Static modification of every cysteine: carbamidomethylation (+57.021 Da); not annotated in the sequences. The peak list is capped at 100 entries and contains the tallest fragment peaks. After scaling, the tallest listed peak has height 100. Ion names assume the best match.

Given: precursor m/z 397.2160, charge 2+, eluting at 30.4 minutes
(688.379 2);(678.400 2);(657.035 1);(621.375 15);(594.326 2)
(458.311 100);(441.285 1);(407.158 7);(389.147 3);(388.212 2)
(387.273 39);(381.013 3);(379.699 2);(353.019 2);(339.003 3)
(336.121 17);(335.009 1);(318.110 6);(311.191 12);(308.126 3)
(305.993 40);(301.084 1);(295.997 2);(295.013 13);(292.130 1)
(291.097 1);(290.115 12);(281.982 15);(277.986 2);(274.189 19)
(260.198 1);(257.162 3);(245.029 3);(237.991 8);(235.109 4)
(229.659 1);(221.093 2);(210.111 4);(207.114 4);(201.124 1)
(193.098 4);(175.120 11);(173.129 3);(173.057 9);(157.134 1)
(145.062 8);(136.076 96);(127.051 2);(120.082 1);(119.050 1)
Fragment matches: 136.076 -> imm(Y) | 145.062 -> a2 | 173.057 -> b2 | 175.120 -> y1 | 193.098 -> int. GY-CO | 207.114 -> int. YA-CO | 221.093 -> int. GY | 229.659 -> y4^2+ | 235.109 -> int. YA | 257.162 -> y2-NH3 | 274.189 -> y2 | 292.130 -> int. GYA | 308.126 -> a3 | 311.191 -> y5^2+ | 318.110 -> b3-H2O | 336.121 -> b3 | 387.273 -> y3 | 388.212 -> precursor-H2O^2+ | 389.147 -> b4-H2O | 407.158 -> b4 | 441.285 -> y4-NH3 | 458.311 -> y4 | 621.375 -> y5 | 678.400 -> y6
Candidate: N[+0.9840]GYAIVR, 99%
PTMs: deamidation on N1 | Calculated mass: 792.4130 Da | Precursor error: +5.6 ppm | Bonds covered: 6 of 6 | Source protein: EF-hand domain-containing protein 1 (EFHC1, Q5JVL4) | Organism: Homo sapiens | Residues the ladder does not order: none

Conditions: Biological source: Homo sapiens. The sample was digested using trypsin. Tandem mass spectra were obtained by HCD.